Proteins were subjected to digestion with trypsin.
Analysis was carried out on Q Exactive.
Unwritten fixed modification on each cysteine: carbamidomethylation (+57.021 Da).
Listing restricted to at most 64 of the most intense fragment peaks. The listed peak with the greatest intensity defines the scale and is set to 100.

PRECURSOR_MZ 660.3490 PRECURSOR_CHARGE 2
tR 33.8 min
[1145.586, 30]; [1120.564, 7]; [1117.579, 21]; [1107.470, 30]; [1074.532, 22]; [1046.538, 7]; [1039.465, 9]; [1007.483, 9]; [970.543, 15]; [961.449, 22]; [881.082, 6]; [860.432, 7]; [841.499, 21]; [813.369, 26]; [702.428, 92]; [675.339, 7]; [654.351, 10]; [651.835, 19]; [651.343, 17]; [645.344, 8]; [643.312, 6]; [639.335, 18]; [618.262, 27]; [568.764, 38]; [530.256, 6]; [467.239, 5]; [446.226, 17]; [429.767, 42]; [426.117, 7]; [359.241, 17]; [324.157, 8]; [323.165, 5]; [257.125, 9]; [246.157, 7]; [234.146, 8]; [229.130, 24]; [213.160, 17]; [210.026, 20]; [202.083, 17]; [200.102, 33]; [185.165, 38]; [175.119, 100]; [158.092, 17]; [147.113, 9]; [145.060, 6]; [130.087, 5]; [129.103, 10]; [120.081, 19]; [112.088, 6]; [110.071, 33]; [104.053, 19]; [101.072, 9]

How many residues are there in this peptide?
The peptide is 12 residues long.

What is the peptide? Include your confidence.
{"SGGMERPFVLAR": "99%"}

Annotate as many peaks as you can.
104.053: immonium M; 112.088: immonium R-NH3; 120.081: immonium F; 145.060: b2; 158.092: y1-NH3; 175.119: y1; 185.165: internal-VL-CO; 202.083: b3; 213.160: internal-VL; 229.130: y2-NH3; 246.157: y2; 359.241: y3; 429.767: y7^2; 618.262: b6; 651.343: p-H2O^2; 651.835: p-NH3^2; 702.428: y6; 841.499: y7-NH3; 961.449: b9; 970.543: y8-NH3; 1046.538: a10; 1074.532: b10; 1117.579: a11; 1145.586: b11